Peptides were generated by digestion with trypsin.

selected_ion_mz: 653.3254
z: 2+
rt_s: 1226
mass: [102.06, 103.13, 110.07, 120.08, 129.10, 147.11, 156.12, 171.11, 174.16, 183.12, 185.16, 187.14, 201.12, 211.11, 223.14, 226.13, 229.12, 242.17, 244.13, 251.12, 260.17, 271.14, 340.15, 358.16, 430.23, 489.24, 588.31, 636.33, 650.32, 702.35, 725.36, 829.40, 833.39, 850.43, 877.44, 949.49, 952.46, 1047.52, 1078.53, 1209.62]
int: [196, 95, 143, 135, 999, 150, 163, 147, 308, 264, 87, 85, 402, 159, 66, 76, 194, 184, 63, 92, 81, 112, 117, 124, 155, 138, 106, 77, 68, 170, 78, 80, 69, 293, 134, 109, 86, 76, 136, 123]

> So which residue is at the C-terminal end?
Lysine, symbol K.

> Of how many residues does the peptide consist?
It contains 11 residues.

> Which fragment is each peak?
| m/z | ion |
|---|---|
| 489.24 | y(4) |
| 588.31 | y(5) |
| 702.35 | y(6) |
| 229.12 | b(2) |
| 358.16 | b(3) |
| 129.10 | y(1)-H2O |
| 211.11 | b(2)-H2O |
| 340.15 | b(3)-H2O |
| 102.06 | a(1) |
| 201.12 | a(2) |
| 120.08 | Imm-F |

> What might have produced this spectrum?
EVEVFNVNNNK (near certain, 99%)

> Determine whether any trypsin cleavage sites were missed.
Missed sites: 0.

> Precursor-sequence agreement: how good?
From the calculated m/z, 653.3253, an error of +0.1 ppm follows.